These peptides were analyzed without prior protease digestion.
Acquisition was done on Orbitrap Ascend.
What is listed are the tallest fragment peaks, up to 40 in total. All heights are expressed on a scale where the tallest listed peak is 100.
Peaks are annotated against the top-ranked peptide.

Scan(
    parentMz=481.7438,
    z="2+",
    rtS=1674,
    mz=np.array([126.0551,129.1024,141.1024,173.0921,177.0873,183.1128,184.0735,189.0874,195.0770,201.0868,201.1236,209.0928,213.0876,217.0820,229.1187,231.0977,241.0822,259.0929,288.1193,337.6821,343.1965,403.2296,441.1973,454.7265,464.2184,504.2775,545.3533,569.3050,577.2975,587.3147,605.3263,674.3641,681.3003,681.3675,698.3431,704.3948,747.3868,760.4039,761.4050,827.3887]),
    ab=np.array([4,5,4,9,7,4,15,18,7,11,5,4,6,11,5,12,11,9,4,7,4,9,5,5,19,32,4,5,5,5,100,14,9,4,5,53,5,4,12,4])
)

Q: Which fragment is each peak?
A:
y3 +REV: 403.2296
y4 +T: 504.2775
y5 +T: 605.3263
y6 +V: 704.3948
b2 +EE: 259.0929
y2-H2O: 229.1187
y5-H2O: 587.3147
b2-H2O: 241.0822
b4-H2O: 441.1973
b6-H2O: 698.3431
b7-H2O: 827.3887
a2: 231.0977
internal VT-H2O: 183.1128
internal VT: 201.1236

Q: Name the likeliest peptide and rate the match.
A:
1. EEVTTREV: very strong, 99%

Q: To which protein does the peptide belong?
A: Lamin-B2 (LMNB2, Q03252), residues 82 to 89.

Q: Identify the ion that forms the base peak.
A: The peak at m/z 605.3263 belongs to y5, i.e. the last 5 residues (TTREV), charge 1+.

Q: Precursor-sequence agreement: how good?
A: A theoretical m/z of 481.7431 puts the error at +1.5 ppm.